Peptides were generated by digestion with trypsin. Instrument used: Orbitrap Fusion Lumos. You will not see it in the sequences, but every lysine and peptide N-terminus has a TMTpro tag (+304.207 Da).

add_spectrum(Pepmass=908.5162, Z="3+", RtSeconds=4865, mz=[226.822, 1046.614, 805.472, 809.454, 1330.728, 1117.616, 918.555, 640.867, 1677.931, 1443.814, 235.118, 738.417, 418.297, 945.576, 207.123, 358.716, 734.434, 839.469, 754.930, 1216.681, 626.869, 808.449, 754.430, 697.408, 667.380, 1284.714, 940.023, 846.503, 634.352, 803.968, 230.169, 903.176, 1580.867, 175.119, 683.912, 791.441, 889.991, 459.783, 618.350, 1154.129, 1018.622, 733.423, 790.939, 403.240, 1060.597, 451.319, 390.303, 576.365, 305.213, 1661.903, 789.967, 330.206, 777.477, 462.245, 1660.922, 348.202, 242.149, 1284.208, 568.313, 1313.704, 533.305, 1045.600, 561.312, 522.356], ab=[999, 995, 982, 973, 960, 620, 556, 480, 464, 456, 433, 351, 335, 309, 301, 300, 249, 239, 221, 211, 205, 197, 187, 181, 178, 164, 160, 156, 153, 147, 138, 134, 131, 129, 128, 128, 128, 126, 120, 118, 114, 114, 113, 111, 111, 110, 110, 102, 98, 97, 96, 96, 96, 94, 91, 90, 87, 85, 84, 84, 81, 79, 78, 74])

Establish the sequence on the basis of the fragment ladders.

The precursor, m/z 908.5162 with charge state 3+, has neutral mass 2722.527 Da.

Start at 19.018 (water plus a proton) and follow the y series from the C-terminus:
y1 175.119: +156.101 = R
y? 533.305: +358.186 = a stretch of undetermined residues
y? 634.352: +101.047 = T
y? 733.423: +99.071 = V
y? 846.503: +113.080 = L/I
y? 945.576: +99.073 = V
y? 1060.597: +115.021 = D
y? 1117.616: +57.019 = G
y? 1216.681: +99.065 = V
y? 1330.728: +114.047 = N
y? 1443.814: +113.086 = L/I
y? 1580.867: +137.053 = H
y? 1677.931: +97.064 = P
Spacing between the final y ion and MH+: 1045.60 = a stretch of undetermined residues

b series, N-terminal residue first, counted from a proton (1.007):
b1 418.297: +417.290 = L/I with the terminal +304.21
b3 576.365: +158.068 = tentatively A + S, or G + T, order unknown
b5 734.434: +158.069 = tentatively A + S, or G + T, order unknown
b6 805.472: +71.038 = A
b7 918.555: +113.083 = L/I
b8 1046.614: +128.059 = Q

Result: L<gap 158.068><gap 158.069>ALQPHLNVGDVLVT<gap 358.186>R, incomplete where a mass is shown. L stands for leucine or isoleucine, which have the same mass.

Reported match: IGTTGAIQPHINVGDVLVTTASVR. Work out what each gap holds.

Gap 158.068 -> GT (158.069)
Gap 158.069 -> TG (158.069)
Gap 358.186 -> TASV (358.185)
Its calculated mass is 2722.530 Da, and the precursor gives 2722.527.

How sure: confident, 99%
Peak identities: 175.119 = y1; 207.123 = int. PH-CO; 235.118 = int. PH; 242.149 = int. IQ; 305.213 = intact tag; 348.202 = int. PHI; 390.303 = a1; 418.297 = b1; 462.245 = int. PHIN; 533.305 = y5; 561.312 = int. PHINV; 576.365 = b3; 634.352 = y6; 640.867 = b10 2+; 697.408 = b11 2+; 733.423 = y7; 734.434 = b5; 754.430 = b12 2+; 754.930 = b12 2+ isotope; 777.477 = a6; 790.939 = y15 2+; 791.441 = y15 2+ isotope; 803.968 = b13 2+; 805.472 = b6; 839.469 = y16 2+; 846.503 = y8; 889.991 = b15 2+; 918.555 = b7; 945.576 = y9; 1018.622 = a8; 1045.600 = b18 2+; 1046.614 = b8; 1060.597 = y10; 1117.616 = y11; 1216.681 = y12; 1313.704 = y13-NH3; 1330.728 = y13; 1443.814 = y14; 1580.867 = y15; 1677.931 = y16